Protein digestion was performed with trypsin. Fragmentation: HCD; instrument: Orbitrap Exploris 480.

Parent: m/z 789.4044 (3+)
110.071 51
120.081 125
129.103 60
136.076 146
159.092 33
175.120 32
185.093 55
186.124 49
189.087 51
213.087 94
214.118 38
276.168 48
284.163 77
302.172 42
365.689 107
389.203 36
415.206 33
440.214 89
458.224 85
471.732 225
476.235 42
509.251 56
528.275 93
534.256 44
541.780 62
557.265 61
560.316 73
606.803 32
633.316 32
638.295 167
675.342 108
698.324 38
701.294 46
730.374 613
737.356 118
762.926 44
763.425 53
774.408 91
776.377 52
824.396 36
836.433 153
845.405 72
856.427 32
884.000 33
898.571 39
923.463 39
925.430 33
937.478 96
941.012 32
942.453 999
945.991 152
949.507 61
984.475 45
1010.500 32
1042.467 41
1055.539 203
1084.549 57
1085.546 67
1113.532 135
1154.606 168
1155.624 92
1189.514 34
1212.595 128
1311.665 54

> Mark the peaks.
imm(W) (159.092), y1+ (175.120), int. SP (185.093), b2+ (189.087), int. PD (213.087), y2+ (276.168), b3-H2O+ (284.163), b3+ (302.172), y6++ (365.689), b4+ (389.203), b5-H2O+ (458.224), y8++ (471.732), b5+ (476.235), int. PPWQ (509.251), y9++ (528.275), y4+ (534.256), y5+ (633.316), int. PPWQE (638.295), y6+ (730.374), y7+ (845.405), b8+ (856.427), y8-NH3+ (925.430), y16-NH3++ (937.478), y8+ (942.453), y16++ (945.991), b9+ (984.475), y9+ (1055.539), b10+ (1113.532), y10+ (1154.606), b11+ (1212.595), b12+ (1311.665)

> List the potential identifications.
1) TSLSSPPWQEVVLPDPVEETR (confidence 0.99)
Another precursor seems to contribute: YDGNHIPGSPLQFYVDAINSR, 3+, precursor 788.39. Ions: y5+ (560.316), y6+ (675.342), y7+ (774.408), y9+ (1084.549)